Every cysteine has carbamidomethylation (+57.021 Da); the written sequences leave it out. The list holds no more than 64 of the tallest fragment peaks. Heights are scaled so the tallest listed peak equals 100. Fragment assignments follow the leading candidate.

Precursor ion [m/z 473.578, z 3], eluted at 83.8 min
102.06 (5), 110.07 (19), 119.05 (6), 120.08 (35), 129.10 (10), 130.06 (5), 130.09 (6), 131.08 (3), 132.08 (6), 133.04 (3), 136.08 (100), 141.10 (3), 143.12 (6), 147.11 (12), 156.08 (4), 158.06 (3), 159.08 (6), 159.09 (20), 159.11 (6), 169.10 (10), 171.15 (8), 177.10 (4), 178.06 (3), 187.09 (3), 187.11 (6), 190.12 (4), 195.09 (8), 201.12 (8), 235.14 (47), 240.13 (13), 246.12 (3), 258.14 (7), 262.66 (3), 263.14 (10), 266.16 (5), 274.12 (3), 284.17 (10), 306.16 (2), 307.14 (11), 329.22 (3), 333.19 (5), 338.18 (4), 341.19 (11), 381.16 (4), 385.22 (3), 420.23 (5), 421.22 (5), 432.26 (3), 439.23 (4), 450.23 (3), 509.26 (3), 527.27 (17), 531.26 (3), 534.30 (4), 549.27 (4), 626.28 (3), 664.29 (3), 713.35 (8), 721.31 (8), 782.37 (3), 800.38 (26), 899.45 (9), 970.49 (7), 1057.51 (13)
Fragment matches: 147.11: y1; 284.17: y2; 341.19: y3; 527.27: y4; 713.35: y5; 800.38: y6; 899.45: y7; 450.23: y7^2; 970.49: y8; 1057.51: y9; 263.14: b2; 129.10: y1-18; 130.09: y1-17; 266.16: y2-18; 509.26: y4-18; 782.37: y6-18; 235.14: a2; 131.08: internal SA-28; 159.08: internal SA; 159.11: internal VS-28; 169.10: internal VS-18; 187.11: internal VS; 195.09: internal GH; 240.13: internal VSA-18; 246.12: internal SW-28; 258.14: internal VSA; 274.12: internal SW; 381.16: internal WGH; 110.07: imm(H); 136.08: imm(Y); 159.09: imm(W)
Candidate peptides:
* YVVSAVSWWGHK | 0.99
Theoretical neutral mass: 1417.7143 Da
Explained intensity: 70%
Bond coverage: 10 of 11
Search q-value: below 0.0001
Observed mass: 1417.712 Da
Probably co-isolated: SLHTLFGDELCK [z=3] - 201.12: b2; 307.14: y2; 338.18: b3; 420.23: y3; 549.27: y4; 664.29: y5; 721.31: y6

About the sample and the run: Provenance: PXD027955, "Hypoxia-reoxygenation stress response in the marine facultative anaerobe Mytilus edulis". The sample was sourced from Mytilus edulis. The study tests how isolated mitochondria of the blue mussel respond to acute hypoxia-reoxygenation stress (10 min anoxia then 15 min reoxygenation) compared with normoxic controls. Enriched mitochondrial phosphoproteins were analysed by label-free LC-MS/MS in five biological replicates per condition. Experimental condition: material: digestive gland mitochondria; extract: phosphoprotein enrichment; treatment: normoxic control. For digestion, trypsin was used. The peptides were measured on Q Exactive.